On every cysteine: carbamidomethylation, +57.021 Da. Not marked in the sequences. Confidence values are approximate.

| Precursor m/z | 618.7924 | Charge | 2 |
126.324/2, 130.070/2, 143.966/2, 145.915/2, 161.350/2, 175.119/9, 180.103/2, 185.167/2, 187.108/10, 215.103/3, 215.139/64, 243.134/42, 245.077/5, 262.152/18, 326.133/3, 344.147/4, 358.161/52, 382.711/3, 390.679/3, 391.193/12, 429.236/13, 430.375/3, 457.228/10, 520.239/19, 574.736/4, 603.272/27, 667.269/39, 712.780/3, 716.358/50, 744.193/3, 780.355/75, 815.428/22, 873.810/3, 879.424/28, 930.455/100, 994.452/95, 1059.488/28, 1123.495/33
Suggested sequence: LEDVLM[Oxidation]EESR
Confidence: confident, 99%
Molecular formula: C50H85N13O21S
Monoisotopic mass: 1235.5704 Da
Intensity explained: 93%
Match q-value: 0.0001
Observed mass: 1235.570 Da
Residues the ladder does not order: none
Assigned peaks: y1 175.12 | internal DV-CO 187.11 | internal DV 215.10 | a2 215.14 | b2 243.13 | internal ED 245.08 | y2 262.15 | internal EDV-H2O 326.13 | internal EDV 344.15 | b3 358.16 | y6++ 390.68 | y3 391.19 | a4 429.24 | b4 457.23 | y4 520.24 | y5-CH4SO 603.27 | y5 667.27 | y6-CH4SO 716.36 | y6 780.36 | y7-CH4SO 815.43 | y7 879.42 | y8-CH4SO 930.46 | y8 994.45 | y9 1123.50

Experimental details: Species listed for the study: Spodoptera frugiperda and Trichoplusia ni. Sample conditions: strain: High Five; material: cells; extract: tryptic peptides, high pH reversed-phase prefractionated; method: MaxQuant Andromeda peak list, HCD FTMS. Digestion enzyme: trypsin. Charge deconvolution was applied to those fragments whose charge was readable.